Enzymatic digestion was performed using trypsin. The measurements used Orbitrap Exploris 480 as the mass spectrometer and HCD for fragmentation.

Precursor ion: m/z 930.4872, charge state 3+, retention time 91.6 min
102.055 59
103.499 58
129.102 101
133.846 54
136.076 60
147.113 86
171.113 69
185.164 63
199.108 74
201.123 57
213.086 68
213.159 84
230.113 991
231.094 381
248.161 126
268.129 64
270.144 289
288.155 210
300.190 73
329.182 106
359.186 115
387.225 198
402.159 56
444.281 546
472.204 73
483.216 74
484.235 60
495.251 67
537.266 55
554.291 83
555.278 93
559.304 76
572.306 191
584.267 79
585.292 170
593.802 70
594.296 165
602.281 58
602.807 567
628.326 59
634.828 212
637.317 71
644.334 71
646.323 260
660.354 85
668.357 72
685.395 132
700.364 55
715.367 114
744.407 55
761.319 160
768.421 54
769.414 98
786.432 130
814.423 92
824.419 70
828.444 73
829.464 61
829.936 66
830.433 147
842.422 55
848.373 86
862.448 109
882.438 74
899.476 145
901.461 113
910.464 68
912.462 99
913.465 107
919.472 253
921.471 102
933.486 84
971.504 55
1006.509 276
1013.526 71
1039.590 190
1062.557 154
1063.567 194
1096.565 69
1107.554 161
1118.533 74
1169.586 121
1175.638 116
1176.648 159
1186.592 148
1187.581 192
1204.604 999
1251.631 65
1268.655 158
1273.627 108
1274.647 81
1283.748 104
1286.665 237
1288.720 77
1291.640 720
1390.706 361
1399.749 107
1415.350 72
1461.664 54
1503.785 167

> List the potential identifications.
SSLVNALTGQDTVIVSPTSGTTTDPVTK - 99%

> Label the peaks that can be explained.
1204.604: y12, 1291.640: y13, 602.807: y12^2, 444.281: y4, 1390.706: y14, 270.144: b3-H2O, 1006.509: y10, 646.323: y13^2, 919.472: y9, 1286.665: b13, 288.155: b3, 387.225: b4, 1187.581: b12, 572.306: b6, 1503.785: y15, 594.296: y12-NH3^2, 1107.554: y11, 1268.655: b13-H2O, 1186.592: y12-H2O, 685.395: b7, 786.432: b8, 248.161: y2, 1169.586: b12-H2O, 901.461: y9-H2O, 862.448: y8, 1273.627: y13-H2O, 1399.749: b14, 129.102: y1-H2O, 769.414: b8-NH3, 555.278: b6-NH3, 147.113: y1, 660.354: y6, 213.159: internal LV, 554.291: b6-H2O, 559.304: y5, 199.108: internal PT, 300.190: internal SLV, 668.357: b7-NH3, 637.317: y13-H2O^2, 593.802: y12-H2O^2, 171.113: internal PT-CO, 213.086: internal DP, 495.251: y10-NH3^2, 1251.631: y25^2, 185.164: internal LV-CO, 484.235: b5-NH3, 201.123: internal SL, 402.159: internal TGQD, 971.504: b10, 768.421: b8-H2O